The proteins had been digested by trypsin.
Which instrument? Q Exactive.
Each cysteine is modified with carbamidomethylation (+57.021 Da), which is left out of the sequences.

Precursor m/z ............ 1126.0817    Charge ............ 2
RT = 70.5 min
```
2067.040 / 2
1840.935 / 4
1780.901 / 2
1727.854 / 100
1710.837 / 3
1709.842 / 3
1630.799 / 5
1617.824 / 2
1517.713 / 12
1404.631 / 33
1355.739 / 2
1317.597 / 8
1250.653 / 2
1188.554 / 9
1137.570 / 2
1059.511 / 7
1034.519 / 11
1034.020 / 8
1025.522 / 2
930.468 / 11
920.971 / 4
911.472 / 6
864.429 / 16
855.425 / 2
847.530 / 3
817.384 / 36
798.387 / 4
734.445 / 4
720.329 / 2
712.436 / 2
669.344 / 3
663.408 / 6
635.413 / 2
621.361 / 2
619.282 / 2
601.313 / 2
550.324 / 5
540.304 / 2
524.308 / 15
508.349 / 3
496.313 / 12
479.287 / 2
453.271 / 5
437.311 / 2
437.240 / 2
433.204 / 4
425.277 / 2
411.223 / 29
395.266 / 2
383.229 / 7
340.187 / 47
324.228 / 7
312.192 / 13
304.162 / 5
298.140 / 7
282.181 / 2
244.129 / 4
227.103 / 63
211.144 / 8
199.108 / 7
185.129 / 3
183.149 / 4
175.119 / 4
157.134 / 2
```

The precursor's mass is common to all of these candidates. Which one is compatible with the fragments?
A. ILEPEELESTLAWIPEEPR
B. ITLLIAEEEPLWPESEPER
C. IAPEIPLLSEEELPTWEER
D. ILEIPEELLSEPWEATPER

C, sequence IAPEIPLLSEEELPTWEER. Count the b and y ions that match: 2 for A, 2 for B, 26 for C and 2 for D.

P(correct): 99%
Ion assignments: 157.134 is a2+, 175.119 is y1+, 183.149 is IP-CO internal, 185.129 is b2+, 199.108 is PT internal, 211.144 is IP internal, 227.103 is PE internal, 282.181 is b3+, 298.140 is APE internal, 304.162 is y2+, 312.192 is LPT internal, 324.228 is IPL internal, 340.187 is PEI internal, 383.229 is a4+, 411.223 is b4+, 433.204 is y3+, 437.240 is PEIP internal, 437.311 is IPLL internal, 453.271 is EIPL internal, 496.313 is a5+, 524.308 is b5+, 540.304 is PLLSE internal, 550.324 is PEIPL internal, 619.282 is y4+, 621.361 is b6+, 663.408 is PEIPLL internal, 669.344 is PLLSEE internal, 720.329 is y5+, 734.445 is b7+, 817.384 is y6+, 847.530 is b8+, 855.425 is y14-H2O++, 864.429 is y14++, 920.971 is y15++, 930.468 is y7+, 1034.020 is y17++, 1034.519 is y17++ iso1, 1059.511 is y8+, 1188.554 is y9+, 1317.597 is y10+, 1404.631 is y11+, 1517.713 is y12+, 1630.799 is y13+, 1709.842 is y14-H2O+, 1710.837 is y14-NH3+, 1727.854 is y14+, 1840.935 is y15+, 2067.040 is y17+